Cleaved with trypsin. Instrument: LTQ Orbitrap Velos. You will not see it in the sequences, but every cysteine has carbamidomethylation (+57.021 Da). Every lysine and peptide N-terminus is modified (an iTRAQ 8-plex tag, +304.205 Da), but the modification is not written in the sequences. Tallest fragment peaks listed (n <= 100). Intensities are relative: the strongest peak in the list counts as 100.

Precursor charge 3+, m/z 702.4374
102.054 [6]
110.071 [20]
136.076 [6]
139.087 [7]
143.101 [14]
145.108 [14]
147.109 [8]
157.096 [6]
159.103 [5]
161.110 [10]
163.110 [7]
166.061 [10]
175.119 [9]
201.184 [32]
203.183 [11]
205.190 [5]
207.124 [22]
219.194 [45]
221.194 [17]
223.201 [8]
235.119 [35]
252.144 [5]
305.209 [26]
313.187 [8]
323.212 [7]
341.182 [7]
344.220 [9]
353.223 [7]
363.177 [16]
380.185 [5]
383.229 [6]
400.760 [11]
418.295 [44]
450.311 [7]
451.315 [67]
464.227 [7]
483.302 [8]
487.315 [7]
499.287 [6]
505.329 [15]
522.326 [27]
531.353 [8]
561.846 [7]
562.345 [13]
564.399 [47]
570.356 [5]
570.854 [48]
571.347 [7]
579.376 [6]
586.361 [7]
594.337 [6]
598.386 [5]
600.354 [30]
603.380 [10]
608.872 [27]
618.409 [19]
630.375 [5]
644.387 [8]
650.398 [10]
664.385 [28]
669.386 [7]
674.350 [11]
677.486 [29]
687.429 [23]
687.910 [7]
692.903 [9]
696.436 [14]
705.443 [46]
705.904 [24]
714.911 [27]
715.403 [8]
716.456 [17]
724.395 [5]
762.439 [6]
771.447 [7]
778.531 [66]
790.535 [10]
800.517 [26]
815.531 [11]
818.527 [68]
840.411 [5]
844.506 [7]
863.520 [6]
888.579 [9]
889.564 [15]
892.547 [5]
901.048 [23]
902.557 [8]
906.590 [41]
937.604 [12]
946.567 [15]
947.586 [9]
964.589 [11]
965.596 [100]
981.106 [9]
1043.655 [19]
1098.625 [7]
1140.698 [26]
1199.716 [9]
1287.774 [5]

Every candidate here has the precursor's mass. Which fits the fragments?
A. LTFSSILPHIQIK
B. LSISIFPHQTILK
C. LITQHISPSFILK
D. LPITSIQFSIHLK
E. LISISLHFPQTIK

The answer is B.

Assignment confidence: confident, 99%
Interpreted peaks:
965.596,b6
818.527,b5
451.315,y1
778.531,y4
570.854,y7(2+)
564.399,y2
705.443,b4
418.295,b1
906.590,y5
235.119,internal PH
600.354,b8(2+)
677.486,y3
664.385,b9(2+)
714.911,b10(2+)
522.326,y6(2+)
305.209,whole tag
800.517,b5-H2O
1140.698,y7
705.904,b10-H2O(2+)
687.429,b4-H2O
207.124,internal PH-CO
110.071,imm. H
618.409,b3
1043.655,y6
363.177,internal PHQ
505.329,b2
889.564,y5-NH3
696.436,precursor-H2O(3+)
562.345,y7-NH3(2+)
937.604,a6
790.535,a5
947.586,b6-H2O
888.579,y5-H2O
1199.716,b8
644.387,y8(2+)
487.315,b2-H2O
771.447,b11(2+)
844.506,y12(2+)
464.227,internal PHQT
561.846,y7-H2O(2+)
762.439,b11-H2O(2+)
1287.774,y8